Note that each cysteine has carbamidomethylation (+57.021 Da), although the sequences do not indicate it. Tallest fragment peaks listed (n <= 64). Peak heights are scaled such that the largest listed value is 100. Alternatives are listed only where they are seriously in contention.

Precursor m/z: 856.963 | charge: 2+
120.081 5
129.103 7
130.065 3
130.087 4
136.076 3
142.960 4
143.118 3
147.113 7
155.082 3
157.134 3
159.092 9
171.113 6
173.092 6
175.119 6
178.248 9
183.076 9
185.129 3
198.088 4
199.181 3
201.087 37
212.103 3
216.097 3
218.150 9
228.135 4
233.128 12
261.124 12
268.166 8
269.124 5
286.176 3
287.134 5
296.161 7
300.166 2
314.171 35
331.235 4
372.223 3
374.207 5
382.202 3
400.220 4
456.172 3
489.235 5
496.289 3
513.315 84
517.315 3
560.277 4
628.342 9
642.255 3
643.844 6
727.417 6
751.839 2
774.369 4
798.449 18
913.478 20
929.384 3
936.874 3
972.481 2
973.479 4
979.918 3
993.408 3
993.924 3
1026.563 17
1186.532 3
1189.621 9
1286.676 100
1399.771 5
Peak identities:
- y1, 175.119
- y5, 513.315
- y6, 628.342
- y7, 727.417
- y8, 798.449
- y9, 913.478
- y10, 1026.563
- y11, 1189.621
- y12, 1286.676
- y12²⁺, 643.844
- y13, 1399.771
- b2, 201.087
- b3, 314.171
- y3-NH3, 300.166
- y5-NH3, 496.289
- b2-H2O, 183.076
- b3-H2O, 296.161
- a2, 173.092
- a3, 286.176
- int. AV-CO, 143.118
- int. AI-CO, 157.134
- int. AV, 171.113
- int. AI, 185.129
- int. PY-CO, 233.128
- int. PY, 261.124
- int. PVA, 268.166
- int. IPY, 374.207
- int. PYLD, 489.235
- Imm-Y, 136.076
Top hit: EAIIPYLDAVDPVAAR, probability 0.99
Mods: none | Monoisotopic mass: 1711.9145 Da | Explained intensity: 76% | Neutral mass: 1711.911 Da | Residues the ladder does not order: E1-A2, P12-A15

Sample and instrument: This one is from Moorella thermoacetica ATCC 39073. Sample conditions: strain: ATCC 39073. Proteolysis: trypsin. MS instrument: Orbitrap Fusion Lumos | fragmentation: HCD.